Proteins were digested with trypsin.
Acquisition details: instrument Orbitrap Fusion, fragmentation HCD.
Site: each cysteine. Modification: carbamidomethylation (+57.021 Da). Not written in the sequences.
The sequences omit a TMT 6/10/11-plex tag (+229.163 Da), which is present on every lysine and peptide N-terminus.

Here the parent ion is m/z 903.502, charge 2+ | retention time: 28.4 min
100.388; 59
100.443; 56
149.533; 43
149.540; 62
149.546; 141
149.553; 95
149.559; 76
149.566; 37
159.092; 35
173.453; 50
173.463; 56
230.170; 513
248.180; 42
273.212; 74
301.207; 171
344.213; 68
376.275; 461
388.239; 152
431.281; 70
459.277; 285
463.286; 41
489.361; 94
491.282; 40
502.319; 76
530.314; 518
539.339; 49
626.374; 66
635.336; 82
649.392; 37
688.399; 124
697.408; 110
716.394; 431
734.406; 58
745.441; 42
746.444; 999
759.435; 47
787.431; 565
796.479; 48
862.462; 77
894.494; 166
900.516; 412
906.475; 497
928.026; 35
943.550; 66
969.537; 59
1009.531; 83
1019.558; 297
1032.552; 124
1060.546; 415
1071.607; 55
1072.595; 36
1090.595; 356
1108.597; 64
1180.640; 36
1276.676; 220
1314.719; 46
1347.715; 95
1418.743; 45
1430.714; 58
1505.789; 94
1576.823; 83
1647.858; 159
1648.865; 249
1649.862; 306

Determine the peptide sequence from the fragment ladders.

For the precursor at m/z 903.502 in charge state 2+, the neutral mass is 1804.989 Da.

y series, C-terminal residue first, counted from water plus a proton (19.018):
y1 376.275: +357.257 = K(+229.16)
y2 489.361: +113.086 = L/I
y3 649.392: +160.031 = C(+57.02)
y4 746.444: +97.052 = P
y5 906.475: +160.031 = C(+57.02)
y6 1019.558: +113.083 = L/I
y7 1090.595: +71.037 = A
y8 1276.676: +186.081 = W
y9 1347.715: +71.039 = A
y10 1418.743: +71.028 = A
y11 1505.789: +87.046 = S
The last y ion falls 300.21 short of MH+, which corresponds to A with the terminal +229.16

b ions, from the N-terminus, starting at a proton (1.007):
b1 301.207: +300.200 = A with the terminal +229.16
b2 388.239: +87.032 = S
b3 459.277: +71.038 = A
b4 530.314: +71.037 = A
b5 716.394: +186.080 = W
b6 787.431: +71.037 = A
b7 900.516: +113.085 = L/I
b8 1060.546: +160.030 = C(+57.02)
b? 1430.714: +370.168 = a gap of unknown composition
End of the b ladder to MH+ - H2O: 357.27 = K(+229.16)

Peptide matched to the spectrum: ASAAWALCPCIK, computed mass 1804.973 Da. The mass differences alone cannot distinguish L from I.

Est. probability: 90%
Marked peaks: [(376.28, "y1"), (489.36, "y2"), (649.39, "y3"), (746.44, "y4"), (906.48, "y5"), (1019.56, "y6"), (1090.60, "y7"), (1276.68, "y8"), (1347.72, "y9"), (1418.74, "y10"), (1505.79, "y11"), (301.21, "b1"), (388.24, "b2"), (459.28, "b3"), (530.31, "b4"), (716.39, "b5"), (787.43, "b6"), (900.52, "b7"), (1060.55, "b8"), (1430.71, "b11"), (273.21, "a1"), (431.28, "a3"), (502.32, "a4"), (688.40, "a5"), (759.44, "a6"), (1032.55, "a8"), (894.49, "precursor-18(2+)"), (159.09, "imm W"), (230.17, "whole tag")]
Likely interfering peptide: NFGSVQFVASYK, charge 2, m/z 903.01; its peaks: b2 491.28, y2 539.34, y3 626.37, b4 635.34, y4 697.41, b5 734.41, y5 796.48, b6 862.46, y6 943.55, b7 1009.53, y7 1071.61, b8 1108.60, y10 1314.72